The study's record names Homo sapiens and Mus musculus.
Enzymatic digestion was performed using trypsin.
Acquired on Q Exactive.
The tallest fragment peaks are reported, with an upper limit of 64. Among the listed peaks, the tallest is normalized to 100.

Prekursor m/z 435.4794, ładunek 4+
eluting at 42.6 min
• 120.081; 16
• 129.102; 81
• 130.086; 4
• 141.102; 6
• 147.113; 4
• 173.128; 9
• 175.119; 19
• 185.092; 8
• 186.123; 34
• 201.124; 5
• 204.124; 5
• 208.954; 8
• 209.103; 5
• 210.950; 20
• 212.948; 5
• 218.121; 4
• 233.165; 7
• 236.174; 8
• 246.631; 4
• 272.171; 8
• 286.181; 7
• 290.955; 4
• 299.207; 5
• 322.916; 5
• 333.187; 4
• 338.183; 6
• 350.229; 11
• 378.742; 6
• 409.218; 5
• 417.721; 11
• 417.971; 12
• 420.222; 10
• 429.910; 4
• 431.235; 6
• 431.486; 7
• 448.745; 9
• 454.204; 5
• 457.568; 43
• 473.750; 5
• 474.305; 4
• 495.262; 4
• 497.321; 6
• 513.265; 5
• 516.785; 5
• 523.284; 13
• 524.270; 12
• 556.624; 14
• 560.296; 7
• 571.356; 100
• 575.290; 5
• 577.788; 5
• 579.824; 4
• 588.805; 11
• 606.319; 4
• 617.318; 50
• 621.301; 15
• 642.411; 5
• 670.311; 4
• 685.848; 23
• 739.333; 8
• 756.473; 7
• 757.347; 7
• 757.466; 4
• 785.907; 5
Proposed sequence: APSIHGGSGGRGVSVSSAR - 99%
Modifications: none
Molecular formula: C70H119N27O25
Calculated monoisotopic mass: 1737.8870 Da
Intensity explained: 33%
Protein: Keratin, type I cytoskeletal 19 (KRT19, P08727)
Position in protein: 33-51
Taxon: Homo sapiens
Order not shown by the fragments: G9-V13, S14-V15, S17-A18
Peak labels: 141.10: a2, 175.12: y1, 333.19: y3, 338.18: internal SIH, 417.72: y18⁴⁺, 417.97: y18⁴⁺ M+1, 420.22: y4, 457.57: y15³⁺, 495.26: y16³⁺, 516.79: y11²⁺, 524.27: y17³⁺, 556.62: y18³⁺, 560.30: y12²⁺, 588.81: y13²⁺, 606.32: y6, 617.32: y14²⁺, 685.85: y15²⁺, 785.91: y17²⁺
Probable co-eluting peptide: LGKPSLVR, charge 2, m/z 435.28; its peaks: 299.21: b3, 474.31: y4, 571.36: y5, 756.47: y7